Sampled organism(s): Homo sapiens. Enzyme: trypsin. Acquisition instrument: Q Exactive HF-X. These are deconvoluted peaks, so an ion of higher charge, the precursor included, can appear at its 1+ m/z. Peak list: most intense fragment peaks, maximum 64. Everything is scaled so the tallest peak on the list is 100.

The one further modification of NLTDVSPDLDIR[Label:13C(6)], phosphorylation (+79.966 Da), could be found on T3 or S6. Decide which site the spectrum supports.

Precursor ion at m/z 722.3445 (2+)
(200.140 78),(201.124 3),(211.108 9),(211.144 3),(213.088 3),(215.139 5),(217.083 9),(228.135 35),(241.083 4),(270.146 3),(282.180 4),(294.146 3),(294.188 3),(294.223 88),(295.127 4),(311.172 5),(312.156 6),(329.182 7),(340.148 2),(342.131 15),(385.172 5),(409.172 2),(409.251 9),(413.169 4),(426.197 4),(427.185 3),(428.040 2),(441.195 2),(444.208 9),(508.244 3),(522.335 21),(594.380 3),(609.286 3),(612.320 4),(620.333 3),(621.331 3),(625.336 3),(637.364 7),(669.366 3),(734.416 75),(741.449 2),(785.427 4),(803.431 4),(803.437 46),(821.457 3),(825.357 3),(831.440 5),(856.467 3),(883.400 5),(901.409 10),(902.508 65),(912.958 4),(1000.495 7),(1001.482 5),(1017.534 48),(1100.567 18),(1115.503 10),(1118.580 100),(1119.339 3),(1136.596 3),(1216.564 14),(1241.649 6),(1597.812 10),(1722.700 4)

It is S6, and not T3, that fits b4+ at 444.208, y7+ at 901.409 and y9+ at 1115.503. Answer: S6 (NLTDVS[Phospho]PDLDIR[Label:13C(6)]).

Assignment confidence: 99%
Peak labels:
294.22: y2+
409.25: y3+
522.34: y4+
637.36: y5+
734.42: y6+
901.41: y7+
1115.50: y9+
1216.56: y10+
228.14: b2+
329.18: b3+
444.21: b4+
620.33: y5-NH3+
803.44: y7-H3PO4+
883.40: y7-H2O+
902.51: y8-H3PO4+
1017.53: y9-H3PO4+
1118.58: y10-H3PO4+
211.11: b2-NH3+
311.17: b3-H2O+
312.16: b3-NH3+
426.20: b4-H2O+
427.19: b4-NH3+
200.14: a2+
213.09: int PD
215.14: int LT
217.08: int TD
441.20: int PDLD